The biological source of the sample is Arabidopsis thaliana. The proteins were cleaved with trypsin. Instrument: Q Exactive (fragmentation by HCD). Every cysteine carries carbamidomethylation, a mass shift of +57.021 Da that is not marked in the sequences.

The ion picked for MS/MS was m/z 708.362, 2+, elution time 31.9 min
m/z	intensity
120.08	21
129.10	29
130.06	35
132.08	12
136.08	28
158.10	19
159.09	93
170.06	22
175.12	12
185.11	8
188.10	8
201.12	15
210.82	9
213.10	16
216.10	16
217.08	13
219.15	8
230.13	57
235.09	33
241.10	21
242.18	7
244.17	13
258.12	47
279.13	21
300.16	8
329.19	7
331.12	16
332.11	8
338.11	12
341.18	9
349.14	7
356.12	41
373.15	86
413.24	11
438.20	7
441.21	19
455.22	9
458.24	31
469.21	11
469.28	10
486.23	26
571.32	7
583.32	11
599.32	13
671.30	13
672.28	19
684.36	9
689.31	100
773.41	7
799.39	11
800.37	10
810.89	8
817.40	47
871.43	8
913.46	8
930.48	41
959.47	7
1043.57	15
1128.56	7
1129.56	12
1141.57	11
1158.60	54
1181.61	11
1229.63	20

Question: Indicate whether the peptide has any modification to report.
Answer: None to report.

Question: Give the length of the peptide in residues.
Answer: The peptide is 13 residues long.

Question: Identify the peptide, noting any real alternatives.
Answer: WADIIKPGSVNTD
Confidence: high
Next best: none in contention

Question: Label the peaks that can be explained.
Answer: y2 (235.09) | y3 (349.14) | y7 (689.31) | y8 (817.40) | y9 (930.48) | y10 (1043.57) | y11 (1158.60) | y12 (1229.63) | b2 (258.12) | b3 (373.15) | b4 (486.23) | b5 (599.32) | y2-H2O (217.08) | y3-H2O (331.12) | y3-NH3 (332.11) | y7-H2O (671.30) | y7-NH3 (672.28) | y8-H2O (799.39) | y8-NH3 (800.37) | y9-NH3 (913.46) | y11-NH3 (1141.57) | a2 (230.13) | a4 (458.24) | a5 (571.32) | internal NT-CO (188.10) | internal NT (216.10) | internal IK (242.18) | internal PGSV (341.18) | internal ADII (413.24) | internal PGSVN (455.22) | imm. W (159.09)

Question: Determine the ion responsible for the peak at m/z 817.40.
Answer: m/z 817.40 is due to y8, that is, the last 8 residues (KPGSVNTD), charge 1+.